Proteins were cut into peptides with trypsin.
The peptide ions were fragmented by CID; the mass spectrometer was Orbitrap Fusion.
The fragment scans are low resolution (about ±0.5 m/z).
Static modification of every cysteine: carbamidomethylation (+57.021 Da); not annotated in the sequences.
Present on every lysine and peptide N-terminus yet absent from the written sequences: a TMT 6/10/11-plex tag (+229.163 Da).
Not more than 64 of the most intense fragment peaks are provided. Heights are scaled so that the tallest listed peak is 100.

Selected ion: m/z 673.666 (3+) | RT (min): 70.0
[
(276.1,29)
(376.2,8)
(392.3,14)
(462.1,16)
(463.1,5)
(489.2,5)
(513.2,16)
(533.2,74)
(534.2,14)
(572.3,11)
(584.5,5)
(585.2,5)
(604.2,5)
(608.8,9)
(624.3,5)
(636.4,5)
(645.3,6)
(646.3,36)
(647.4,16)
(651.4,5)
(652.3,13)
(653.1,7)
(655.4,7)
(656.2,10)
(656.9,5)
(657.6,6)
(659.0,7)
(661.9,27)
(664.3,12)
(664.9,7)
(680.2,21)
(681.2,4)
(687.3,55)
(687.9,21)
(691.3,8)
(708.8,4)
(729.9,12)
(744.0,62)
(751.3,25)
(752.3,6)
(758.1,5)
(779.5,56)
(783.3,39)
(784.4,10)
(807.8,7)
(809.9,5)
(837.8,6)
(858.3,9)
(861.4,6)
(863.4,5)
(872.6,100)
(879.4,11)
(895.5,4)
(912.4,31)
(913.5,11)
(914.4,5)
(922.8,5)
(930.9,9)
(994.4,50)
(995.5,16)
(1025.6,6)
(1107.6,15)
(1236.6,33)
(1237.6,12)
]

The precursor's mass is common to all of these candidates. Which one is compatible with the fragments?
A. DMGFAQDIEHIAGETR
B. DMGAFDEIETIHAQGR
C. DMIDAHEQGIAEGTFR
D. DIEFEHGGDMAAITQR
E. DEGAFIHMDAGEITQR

It is A, DMGFAQDIEHIAGETR. Number of matched b and y ions: 22 for A, 11 for B, 6 for C, 6 for D and 6 for E.

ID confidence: 0.99
Peak annotations: y2 276.1, y7^2+ 392.3, y4 462.1, y4 isotope 463.1, y9^2+ 513.2, y5 or b3 533.2, y6 646.3, y6 isotope 647.4, a4 652.3, b4 680.2, b4 isotope 681.2, b10^2+ 687.3, y13^2+ or b11^2+ 744.0, b5 751.3, b5 isotope 752.3, b12^2+ 779.5, y7 783.3, y7 isotope 784.4, b13^2+ 807.8, y15^2+ 837.8, b6-H2O 861.4, b14-H2O^2+ 863.4, b14^2+ 872.6, b6 879.4, y8 912.4, y8 isotope 913.5, b7 994.4, b7 isotope 995.5, y9 1025.6, b8 1107.6, b9 1236.6, b9 isotope 1237.6